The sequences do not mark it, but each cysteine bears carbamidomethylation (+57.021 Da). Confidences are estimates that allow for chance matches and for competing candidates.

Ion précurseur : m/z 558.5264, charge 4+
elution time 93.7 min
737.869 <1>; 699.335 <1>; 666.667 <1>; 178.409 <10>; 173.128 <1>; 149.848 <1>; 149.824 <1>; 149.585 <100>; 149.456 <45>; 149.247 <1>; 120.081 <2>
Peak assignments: 699.335: y6, 120.081: Imm-F
Possible peptides:
1) FSVLNSQHMFEVLAAMNHR, probability 60%
Precursor neutral mass: 2230.076 Da

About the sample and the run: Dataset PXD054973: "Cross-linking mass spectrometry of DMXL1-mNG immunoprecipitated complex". This sample is of Homo sapiens origin. The sample: strain: U2OS; material: cells; genotype: DMXL1-mNeonGreen tagged; extract: anti-mNeonGreen immunoprecipitate, DSSO cross-linked peptides. The protease used was trypsin. Instrument: Orbitrap Fusion Lumos (fragmentation by HCD).